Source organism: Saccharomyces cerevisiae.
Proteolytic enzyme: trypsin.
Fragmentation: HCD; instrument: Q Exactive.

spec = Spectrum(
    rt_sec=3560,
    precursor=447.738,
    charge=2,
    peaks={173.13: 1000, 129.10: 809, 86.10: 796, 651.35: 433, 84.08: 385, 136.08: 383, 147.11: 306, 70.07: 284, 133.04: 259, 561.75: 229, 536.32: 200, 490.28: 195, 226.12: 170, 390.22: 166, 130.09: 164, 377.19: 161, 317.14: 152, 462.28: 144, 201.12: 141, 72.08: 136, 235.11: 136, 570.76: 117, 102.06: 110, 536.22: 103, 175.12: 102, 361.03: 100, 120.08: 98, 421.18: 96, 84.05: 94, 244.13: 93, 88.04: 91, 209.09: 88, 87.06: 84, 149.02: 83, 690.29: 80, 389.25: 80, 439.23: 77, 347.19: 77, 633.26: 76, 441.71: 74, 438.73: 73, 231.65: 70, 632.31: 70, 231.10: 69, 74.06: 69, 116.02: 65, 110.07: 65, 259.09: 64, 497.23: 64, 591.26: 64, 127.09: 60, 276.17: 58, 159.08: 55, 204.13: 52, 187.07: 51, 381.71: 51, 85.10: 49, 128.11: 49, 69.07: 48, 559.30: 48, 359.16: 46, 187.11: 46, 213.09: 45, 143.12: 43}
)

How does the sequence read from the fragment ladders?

Converting the precursor at m/z 447.738 (2+) to neutral mass gives 893.461 Da.

y series read C-terminus first; origin at water plus a proton (19.018):
y1 175.12: +156.10 = R
y2 276.17: +101.05 = T
y3 389.25: +113.08 = L/I
y4 536.32: +147.07 = F
y5 651.35: +115.03 = D
The gap from the last y ion to the whole peptide (MH+) is 243.12, which corresponds to a gap that fits D + K, or G + W, or R + S (order open)

b series, N-terminal end first, starting from the mass of a proton (1.007):
b2 244.13: +243.12 = a gap that fits D + K, or R + S (order open)
b3 359.16: +115.03 = D

Partial sequence: [243.12 Da]DFLTR. Read L as L or I.

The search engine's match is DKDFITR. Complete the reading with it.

Gap 243.12 -> DK (243.122)
Peptide mass: 893.461 Da (calculated).

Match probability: 99%
Ion assignments: Imm-L/I 86.10, y5 651.35, Imm-K-NH3 84.08, y4 536.32, b2-H2O 226.12, y6++ 390.22, y1 175.12, Imm-F 120.08, b2 244.13, a1 88.04, y3 389.25, prec-NH3++ 439.23, prec-H2O++ 438.73, Imm-T 74.06, y2 276.17, y6-NH3++ 381.71, b3 359.16